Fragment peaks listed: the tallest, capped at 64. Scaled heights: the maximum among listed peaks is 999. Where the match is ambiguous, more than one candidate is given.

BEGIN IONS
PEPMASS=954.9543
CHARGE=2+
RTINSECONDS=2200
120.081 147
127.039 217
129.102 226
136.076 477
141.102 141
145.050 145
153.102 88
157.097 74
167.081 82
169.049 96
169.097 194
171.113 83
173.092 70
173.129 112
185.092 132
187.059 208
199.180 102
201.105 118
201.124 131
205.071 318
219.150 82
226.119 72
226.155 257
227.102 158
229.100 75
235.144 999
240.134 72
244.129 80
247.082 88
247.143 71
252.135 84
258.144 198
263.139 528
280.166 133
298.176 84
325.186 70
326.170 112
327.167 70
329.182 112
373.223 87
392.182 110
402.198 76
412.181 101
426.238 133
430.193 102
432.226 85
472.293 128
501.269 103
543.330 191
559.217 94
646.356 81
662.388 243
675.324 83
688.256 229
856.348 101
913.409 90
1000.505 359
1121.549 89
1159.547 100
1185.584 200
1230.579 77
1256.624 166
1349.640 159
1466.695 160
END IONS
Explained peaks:
ion	m/z
imm. F	120.08
imm. Y	136.08
y2-18	173.09
a2	235.14
b2	263.14
int(VEP)	326.17
int(PKF)	373.22
b3	392.18
int(PKFV)	472.29
int(PKFVA)	543.33
int(PMGSGE)	559.22
y6	662.39
y13^2	675.32
y11	1121.55
y13	1349.64
Assignment: YVEPAPMGSGEEPKFVAT
Match probability: 80%
Close rivals: nothing close

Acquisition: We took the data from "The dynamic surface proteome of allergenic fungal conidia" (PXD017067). The sample was digested using trypsin. Mass spectrometer used: Q Exactive.